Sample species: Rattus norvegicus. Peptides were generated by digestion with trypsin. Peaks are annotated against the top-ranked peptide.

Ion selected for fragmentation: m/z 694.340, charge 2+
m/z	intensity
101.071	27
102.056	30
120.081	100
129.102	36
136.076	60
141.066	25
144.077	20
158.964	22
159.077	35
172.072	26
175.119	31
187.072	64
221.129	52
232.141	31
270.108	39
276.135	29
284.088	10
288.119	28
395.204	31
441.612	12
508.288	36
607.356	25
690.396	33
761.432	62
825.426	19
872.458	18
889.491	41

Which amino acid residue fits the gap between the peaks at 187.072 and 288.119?
Observed 101.047, residue mass 101.048, matched to threonine (T).

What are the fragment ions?
immonium Q 101.071, immonium E 102.056, immonium F 120.081, immonium Y 136.076, a2 159.077, y1 175.119, b2 187.072, y2 232.141, b3-H2O 270.108, int FQ 276.135, b3 288.119, y3 395.204, y4 508.288, y5 607.356, y6-CH4SO 690.396, y7-CH4SO 761.432, y7 825.426, y8-CH4SO 889.491

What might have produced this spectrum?
GETFQAM[Oxidation]VLYGR
Estimated probability: 99%